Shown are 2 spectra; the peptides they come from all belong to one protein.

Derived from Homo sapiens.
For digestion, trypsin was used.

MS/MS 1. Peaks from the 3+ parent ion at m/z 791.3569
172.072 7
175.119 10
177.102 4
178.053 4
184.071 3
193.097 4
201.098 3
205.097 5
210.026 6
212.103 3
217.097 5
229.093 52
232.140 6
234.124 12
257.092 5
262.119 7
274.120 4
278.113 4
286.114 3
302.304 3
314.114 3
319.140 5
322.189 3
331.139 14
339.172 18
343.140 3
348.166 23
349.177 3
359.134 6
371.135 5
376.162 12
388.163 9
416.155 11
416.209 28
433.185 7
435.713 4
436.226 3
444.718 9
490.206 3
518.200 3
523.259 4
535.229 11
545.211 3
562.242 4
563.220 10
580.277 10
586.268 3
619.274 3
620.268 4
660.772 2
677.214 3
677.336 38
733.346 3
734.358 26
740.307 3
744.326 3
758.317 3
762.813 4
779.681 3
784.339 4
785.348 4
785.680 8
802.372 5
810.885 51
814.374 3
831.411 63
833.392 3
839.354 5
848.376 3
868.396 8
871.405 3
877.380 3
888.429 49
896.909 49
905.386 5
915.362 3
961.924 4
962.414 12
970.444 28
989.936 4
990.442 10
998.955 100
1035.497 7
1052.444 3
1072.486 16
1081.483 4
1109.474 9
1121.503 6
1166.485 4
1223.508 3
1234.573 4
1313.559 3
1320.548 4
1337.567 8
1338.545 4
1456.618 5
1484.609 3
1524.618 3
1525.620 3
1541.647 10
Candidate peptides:
1. GGNFGFGDSRGGGGNFGPGPGSNFR (confidence 0.99)
Matched peaks: int(GN) (172.072), y1 (175.119), int(FG-28) (177.102), a3 (201.098), int(FG) (205.097), int(GPG) (212.103), b3 (229.093), int(NF-28) (234.124), int(NF) (262.119), int(GGGN) (286.114), int(GNF) (319.140), y2 (322.189), y6^2 (339.172), a4 (348.166), b4-17 (359.134), b4 (376.162), b5-17 (416.155), y8^2 (416.209), b5 (433.185), y9-18^2 (435.713), y3 (436.226), y9^2 (444.718), y4 (523.259), b6-18 (562.242), b6-17 (563.220), y5 (580.277), b15-17^2 (660.772), y6 (677.336), y7 (734.358), b17-17^2 (762.813), prec-18^3 (785.348), prec-17^3 (785.680), y17-17^2 (802.372), y17^2 (810.885), y8-17 (814.374), y8 (831.411), b19-18^2 (839.354), b19^2 (848.376), y18^2 (868.396), y9-17 (871.405), y9 (888.429), b20^2 (896.909), y20-17^2 (961.924), y20^2 (970.444), y21-18^2 (989.936), y21-17^2 (990.442), y21^2 (998.955), y10 (1035.497), b11 (1052.444), y22^2 (1072.486), a12 (1081.483), b12 (1109.474), b13 (1166.485), b14 (1223.508), b15-17 (1320.548), b15 (1337.567), b16 (1484.609), b17-17 (1524.618), b17-17+i (1525.620), b17 (1541.647)

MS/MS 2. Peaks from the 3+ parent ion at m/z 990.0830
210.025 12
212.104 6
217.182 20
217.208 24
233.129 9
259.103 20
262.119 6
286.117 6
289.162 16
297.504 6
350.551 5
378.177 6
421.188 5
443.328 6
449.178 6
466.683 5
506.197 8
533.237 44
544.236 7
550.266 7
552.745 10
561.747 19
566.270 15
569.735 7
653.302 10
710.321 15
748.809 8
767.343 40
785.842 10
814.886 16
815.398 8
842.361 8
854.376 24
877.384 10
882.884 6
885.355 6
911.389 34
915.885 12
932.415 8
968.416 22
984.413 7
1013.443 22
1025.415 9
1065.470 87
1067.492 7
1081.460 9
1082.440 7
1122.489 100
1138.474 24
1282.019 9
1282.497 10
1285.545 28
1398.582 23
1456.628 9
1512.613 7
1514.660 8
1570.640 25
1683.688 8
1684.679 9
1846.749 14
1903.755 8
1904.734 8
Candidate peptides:
1. SGNFGGSRNM[+15.9949]GGPYGGGNYGPGGSGGSGGYGGR (confidence 0.99)
Matched peaks: int(GGP) (212.104), b3 (259.103), int(NF) (262.119), int(GGGN) (286.117), y3 (289.162), y13^2 (533.237), y14-18^2 (552.745), y14^2 (561.747), y6 (566.270), b12^2 (569.735), y7 (653.302), y8 (710.321), y18-17^2 (748.809), y9 (767.343), y19^2 (785.842), b18^2 (842.361), y10 (854.376), b9 (877.384), y11 (911.389), y21^2 (915.885), y12 (968.416), prec-17^3 (984.413), y13 (1065.470), b11 (1081.460), y14 (1122.489), b12 (1138.474), y29^2 (1282.019), y15 (1285.545), b14 (1398.582), y17 (1456.628), b16 (1512.613), y19 (1570.640), b18 (1683.688), b18+i (1684.679), b19 (1846.749), b20 (1903.755)

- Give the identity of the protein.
  Heterogeneous nuclear ribonucleoproteins A2/B1 (HNRNPA2B1, P22626).

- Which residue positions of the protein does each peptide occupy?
  GGNFGFGDSRGGGGNFGPGPGSNFR (204-228), SGNFGGSRNMGGPYGGGNYGPGGSGGSGGYGGR (318-350).

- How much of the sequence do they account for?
  The peptides include 58 of the 353 residues of the protein (16%).